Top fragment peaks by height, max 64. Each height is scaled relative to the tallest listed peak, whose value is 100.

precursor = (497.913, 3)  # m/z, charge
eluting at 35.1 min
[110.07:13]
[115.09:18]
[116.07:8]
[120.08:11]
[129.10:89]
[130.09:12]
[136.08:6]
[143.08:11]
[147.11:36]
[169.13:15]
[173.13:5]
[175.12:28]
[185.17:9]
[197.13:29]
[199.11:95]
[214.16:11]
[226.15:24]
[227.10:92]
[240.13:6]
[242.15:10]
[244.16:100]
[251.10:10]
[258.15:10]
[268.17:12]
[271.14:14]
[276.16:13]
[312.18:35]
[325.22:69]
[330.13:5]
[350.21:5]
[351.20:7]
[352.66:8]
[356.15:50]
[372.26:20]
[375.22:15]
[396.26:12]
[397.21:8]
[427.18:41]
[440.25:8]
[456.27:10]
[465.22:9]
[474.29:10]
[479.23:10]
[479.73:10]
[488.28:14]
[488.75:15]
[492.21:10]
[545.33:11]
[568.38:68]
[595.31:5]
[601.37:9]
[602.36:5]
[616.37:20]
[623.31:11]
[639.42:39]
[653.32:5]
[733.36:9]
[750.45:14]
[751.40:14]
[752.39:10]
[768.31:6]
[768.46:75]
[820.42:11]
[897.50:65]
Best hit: AAQLC(cam)GAGM(ox)AAVVEK
Est. probability: 90%
Other candidates: none in contention
PTMs: carbamidomethylation on C5 and oxidation on M9
Elemental formula: C61H106N18O21S2
Matched intensity: 19%
Backbone bonds with an ion: 9 of 14
Protein match: Hexokinase-1 (Hk1, P17710)
Protein positions: 886-900
Species: Mus musculus
Residues the ladder does not order: L4-A7, G8-M9
Ions assigned: {"y_1-H2O": 129.10, "y_1": 147.11, "y_6": 616.37, "a_2": 115.09, "y_3": 375.22, "b_3": 271.14, "y_2": 276.16, "y_1-NH3": 130.09, "y_5": 545.33, "y_8": 820.42, "b_2": 143.08, "y_4": 474.29, "y_2-H2O": 258.15}

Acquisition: The sample derives from Mus musculus. Enzymatic digestion was performed using trypsin. Mass spectrometer: Q Exactive. Fragmentation method: HCD.